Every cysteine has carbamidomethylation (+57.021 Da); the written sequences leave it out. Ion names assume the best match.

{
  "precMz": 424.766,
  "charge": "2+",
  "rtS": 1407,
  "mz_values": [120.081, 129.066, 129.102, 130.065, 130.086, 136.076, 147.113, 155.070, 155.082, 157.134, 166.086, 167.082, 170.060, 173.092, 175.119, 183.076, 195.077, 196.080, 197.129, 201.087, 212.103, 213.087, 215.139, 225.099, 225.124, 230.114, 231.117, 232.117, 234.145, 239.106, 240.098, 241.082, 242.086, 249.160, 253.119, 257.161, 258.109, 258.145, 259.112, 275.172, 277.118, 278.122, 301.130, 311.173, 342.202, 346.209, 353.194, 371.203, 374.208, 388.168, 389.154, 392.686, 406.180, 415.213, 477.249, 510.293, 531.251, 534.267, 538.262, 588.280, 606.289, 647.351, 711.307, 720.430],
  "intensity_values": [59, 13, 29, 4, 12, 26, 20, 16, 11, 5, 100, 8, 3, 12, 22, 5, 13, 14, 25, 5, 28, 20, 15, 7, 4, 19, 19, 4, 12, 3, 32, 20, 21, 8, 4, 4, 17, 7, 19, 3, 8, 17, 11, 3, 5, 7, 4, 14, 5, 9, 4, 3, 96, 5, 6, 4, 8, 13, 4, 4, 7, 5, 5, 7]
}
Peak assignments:
* 129.102 = y1-H2O
* 130.086 = y1-NH3
* 136.076 = Imm-Y
* 147.113 = y1
* 234.145 = y2
* 510.293 = y4
* 720.430 = y6
Best hit: KPIYLSK
Confidence: fairly confident
Modifications: none; Molecular formula: C41H69N9O10; Monoisotopic mass: 847.5167 Da; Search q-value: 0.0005; Species: Homo sapiens; Measured neutral mass: 847.517 Da

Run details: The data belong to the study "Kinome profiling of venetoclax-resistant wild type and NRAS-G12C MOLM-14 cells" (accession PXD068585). Sample origin: Homo sapiens. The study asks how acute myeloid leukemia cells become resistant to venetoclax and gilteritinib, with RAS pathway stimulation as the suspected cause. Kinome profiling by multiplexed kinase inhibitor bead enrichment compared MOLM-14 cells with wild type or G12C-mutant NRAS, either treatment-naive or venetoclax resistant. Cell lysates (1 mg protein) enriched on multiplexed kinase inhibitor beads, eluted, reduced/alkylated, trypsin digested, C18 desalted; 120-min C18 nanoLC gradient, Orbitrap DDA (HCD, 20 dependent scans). Sample conditions: strain: MOLM-14; material: cells; genotype: NRAS G12C; extract: multiplexed kinase inhibitor bead enrichment. Digestion: trypsin. Instrument: Q Exactive HF (fragmentation by HCD).